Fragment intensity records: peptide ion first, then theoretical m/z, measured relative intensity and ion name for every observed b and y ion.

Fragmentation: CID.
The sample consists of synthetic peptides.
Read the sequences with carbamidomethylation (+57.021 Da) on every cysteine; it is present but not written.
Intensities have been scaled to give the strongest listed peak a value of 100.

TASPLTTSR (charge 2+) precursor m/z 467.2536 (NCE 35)
	173.09[28.1] <b2>
	260.12[25.0] <b3>
	337.70[34.4] <y6^2>
	363.20[9.4] <y3>
	381.21[100.0] <y7^2>
	577.33[40.6] <y5>
	674.38[84.4] <y6>
	761.42[78.1] <y7>

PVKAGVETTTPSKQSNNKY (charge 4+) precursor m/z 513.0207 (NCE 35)
	182.08[3.0] <y1>
	197.13[3.0] <b2>
	276.68[3.0] <b6^2>
	310.18[2.0] <y2>
	313.15[6.0] <y5^2>
	323.50[1.0] <y8^3>
	325.22[3.0] <b3>
	341.20[5.0] <b7^2>
	355.85[10.0] <y9^3>
	377.18[2.0] <y6^2>
	391.72[5.0] <b8^2>
	396.26[2.0] <b4>
	423.21[2.0] <y11^3>
	424.22[9.0] <y3>
	432.91[1.0] <b13^3>
	441.23[4.0] <y7^2>
	453.28[4.0] <b5>
	456.90[3.0] <y12^3>
	475.60[9.0] <b14^3>
	484.74[4.0] <y8^2>
	492.77[4.0] <b10^2>
	499.91[11.0] <y13^3>
	504.61[12.0] <b15^3>
	532.93[1.0] <y14^3>
	533.27[100.0] <y9^2>
	538.26[3.0] <y4>
	542.62[1.0] <b16^3>
	552.35[6.0] <b6>
	575.62[6.0] <y16^3>
	580.64[2.0] <b17^3>
	583.79[22.0] <y10^2>
	584.81[21.0] <b12^2>
	618.32[42.0] <y17^3>
	623.33[6.0] <b18^3>
	625.29[13.0] <y5>
	634.32[14.0] <y11^2>
	648.86[12.0] <b13^2>
	651.34[26.0] <y18^3>
	681.39[6.0] <b7>
	684.84[17.0] <y12^2>
	749.36[10.0] <y13^2>
	753.35[7.0] <y6>
	756.41[3.0] <b15^2>
	782.44[5.0] <b8>
	827.41[2.0] <y15^2>
	862.93[3.0] <y16^2>
	870.45[4.0] <b17^2>
	883.49[2.0] <b9>
	968.48[1.0] <y8>
	984.54[4.0] <b10>
	1065.53[2.0] <y9>

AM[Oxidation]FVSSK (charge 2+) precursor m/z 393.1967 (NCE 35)
	147.11[1.0] <y1>
	219.08[23.0] <b2>
	234.14[3.0] <y2>
	321.18[17.0] <y3>
	357.68[14.0] <y6^2>
	366.15[11.0] <b3>
	420.25[13.0] <y4>
	465.22[6.0] <b4>
	552.25[1.0] <b5>
	567.31[100.0] <y5>
	714.35[3.0] <y6>

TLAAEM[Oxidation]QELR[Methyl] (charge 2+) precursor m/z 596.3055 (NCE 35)
	189.13[5.0] <y1>
	215.14[14.0] <b2>
	286.18[14.0] <b3>
	302.22[11.0] <y2>
	353.68[1.0] <y5^2>
	357.21[5.0] <b4>
	418.20[6.0] <y6^2>
	431.26[7.0] <y3>
	453.72[8.0] <y7^2>
	486.26[4.0] <b5>
	489.24[100.0] <y8^2>
	545.78[5.0] <y9^2>
	559.32[14.0] <y4>
	633.29[2.0] <b6>
	706.36[27.0] <y5>
	761.35[3.0] <b7>
	835.40[33.0] <y6>
	890.39[7.0] <b8>
	906.43[40.0] <y7>
	977.47[54.0] <y8>
	1003.48[6.0] <b9>

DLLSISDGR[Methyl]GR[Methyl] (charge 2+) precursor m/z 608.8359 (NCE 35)
	229.12[8.0] <b2>
	246.16[3.0] <y2>
	338.18[2.0] <y6^2>
	342.20[4.0] <b3>
	394.72[2.0] <y7^2>
	429.23[8.0] <b4>
	438.24[6.0] <y8^2>
	473.29[32.0] <y4>
	486.26[2.0] <b9^2>
	494.78[10.0] <y9^2>
	542.32[5.0] <b5>
	551.32[100.0] <y10^2>
	588.32[2.0] <y5>
	629.35[1.0] <b6>
	675.35[1.0] <y6>
	744.38[3.0] <b7>
	801.40[6.0] <b8>
	875.47[1.0] <y8>
	971.52[3.0] <b9>
	1028.54[3.0] <b10>

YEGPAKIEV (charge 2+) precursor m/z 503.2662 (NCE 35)
	247.13[3.0] <y2>
	293.11[54.0] <b2>
	350.13[8.0] <b3>
	357.21[5.0] <y7^2>
	360.21[9.0] <y3>
	421.73[3.0] <y8^2>
	444.73[48.0] <b8^2>
	447.19[1.0] <b4>
	488.31[3.0] <y4>
	518.22[3.0] <b5>
	646.32[6.0] <b6>
	656.40[11.0] <y6>
	713.42[100.0] <y7>
	759.40[14.0] <b7>
	842.46[2.0] <y8>
	888.45[28.0] <b8>

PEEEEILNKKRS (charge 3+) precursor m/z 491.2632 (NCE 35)
	227.10[15.6] <b2>
	262.15[3.1] <y2>
	316.70[6.2] <y5^2>
	356.15[9.4] <b3>
	373.24[12.5] <y6^2>
	390.25[18.8] <y3>
	429.78[31.2] <y7^2>
	485.19[9.4] <b4>
	518.34[12.5] <y4>
	558.82[15.6] <y9^2>
	605.82[9.4] <b10^2>
	614.23[81.2] <b5>
	623.34[78.1] <y10^2>
	632.38[25.0] <y5>
	683.87[65.6] <b11^2>
	687.86[100.0] <y11^2>
	727.31[12.5] <b6>
	745.47[9.4] <y6>
	858.55[3.1] <y7>

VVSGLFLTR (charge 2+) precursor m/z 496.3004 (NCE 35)
	175.12[2.0] <y1>
	199.14[24.0] <b2>
	276.17[5.0] <y2>
	286.18[4.0] <b3>
	325.21[1.0] <y5^2>
	343.20[1.0] <b4>
	389.25[7.0] <y3>
	397.23[6.0] <y7^2>
	446.77[2.0] <y8^2>
	456.28[13.0] <b5>
	536.32[24.0] <y4>
	603.35[4.0] <b6>
	649.40[4.0] <y5>
	706.42[8.0] <y6>
	716.43[4.0] <b7>
	793.46[100.0] <y7>
	817.48[1.0] <b8>
	892.53[1.0] <y8>

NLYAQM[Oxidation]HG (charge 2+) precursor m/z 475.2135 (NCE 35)
	228.13[27.0] <b2>
	360.13[3.0] <y3>
	361.65[7.0] <y6^2>
	391.20[25.0] <b3>
	418.19[9.0] <y7^2>
	437.70[2.0] <b7^2>
	462.23[5.0] <b4>
	488.19[6.0] <y4>
	559.23[38.0] <y5>
	590.29[1.0] <b5>
	722.29[100.0] <y6>

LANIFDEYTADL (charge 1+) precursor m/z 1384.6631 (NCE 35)
	559.32[3.0] <b5>
	674.35[7.0] <b6>
	711.32[2.0] <y6>
	803.39[18.0] <b7>
	826.35[2.0] <y7>
	966.46[34.0] <b8>
	973.41[8.0] <y8>
	1067.50[31.0] <b9>
	1086.50[3.0] <y9>
	1138.54[67.0] <b10>
	1200.54[4.0] <y10>
	1253.57[100.0] <b11>
	1271.58[3.0] <y11>

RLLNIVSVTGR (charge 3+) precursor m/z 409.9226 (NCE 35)
	175.12[3.0] <y1>
	216.63[1.0] <y4^2>
	232.14[6.0] <y2>
	260.15[9.0] <y5^2>
	270.19[4.0] <b2>
	305.71[10.0] <b5^2>
	309.68[11.0] <y6^2>
	333.19[13.0] <y3>
	355.24[97.0] <b6^2>
	366.22[3.0] <y7^2>
	383.28[1.0] <b3>
	398.76[23.0] <b7^2>
	432.26[10.0] <y4>
	448.29[5.0] <b8^2>
	479.79[4.0] <y9^2>
	497.32[7.0] <b4>
	498.81[20.0] <b9^2>
	519.29[100.0] <y5>
	527.32[1.0] <b10^2>
	536.33[1.0] <y10^2>
	610.40[38.0] <b5>
	618.36[5.0] <y6>
	709.47[8.0] <b6>

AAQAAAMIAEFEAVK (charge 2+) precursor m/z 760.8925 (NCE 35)
	246.18[4.0] <y2>
	271.14[3.0] <b3>
	317.22[14.0] <y3>
	342.18[4.0] <b4>
	397.21[2.0] <y7^2>
	413.21[12.0] <b5>
	446.26[25.0] <y4>
	484.25[20.0] <b6>
	593.33[31.0] <y5>
	615.29[32.0] <b7>
	625.83[5.0] <y12^2>
	689.86[10.0] <y13^2>
	722.37[69.0] <y6>
	725.37[3.0] <y14^2>
	728.38[66.0] <b8>
	793.41[100.0] <y7>
	799.41[51.0] <b9>
	906.49[55.0] <y8>
	928.46[23.0] <b10>
	1037.53[53.0] <y9>
	1075.52[29.0] <b11>
	1108.57[48.0] <y10>
	1179.61[16.0] <y11>
	1204.57[24.0] <b12>
	1250.64[11.0] <y12>
	1275.60[16.0] <b13>
	1374.67[53.0] <b14>

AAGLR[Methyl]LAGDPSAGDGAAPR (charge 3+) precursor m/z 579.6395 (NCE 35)
	200.10[2.0] <b3>
	272.17[6.0] <y2>
	293.65[1.0] <y6^2>
	298.70[2.0] <b6^2>
	313.19[3.0] <b4>
	322.16[1.0] <y7^2>
	334.22[4.0] <b7^2>
	343.21[14.0] <y3>
	357.68[7.0] <y8^2>
	401.20[2.0] <y9^2>
	414.25[12.0] <y4>
	420.24[8.0] <b9^2>
	449.72[70.0] <y10^2>
	468.77[4.0] <b10^2>
	471.27[27.0] <y5>
	483.30[3.0] <b5>
	507.24[7.0] <y11^2>
	512.28[33.0] <b11^2>
	535.75[9.0] <y12^2>
	547.80[65.0] <b12^2>
	571.27[6.0] <y13^2>
	586.29[13.0] <y6>
	596.39[2.0] <b6>
	627.81[2.0] <y14^2>
	633.83[20.0] <b14^2>
	643.32[72.0] <y7>
	662.34[22.0] <b15^2>
	667.42[8.0] <b7>
	697.85[20.0] <b16^2>
	712.87[3.0] <y15^2>
	714.35[13.0] <y8>
	724.45[7.0] <b8>
	733.37[33.0] <b17^2>
	769.41[100.0] <y16^2>
	781.90[1.0] <b18^2>
	797.92[9.0] <y17^2>
	801.38[6.0] <y9>
	839.47[47.0] <b9>
	898.44[5.0] <y10>
	1023.56[4.0] <b11>
	1094.60[2.0] <b12>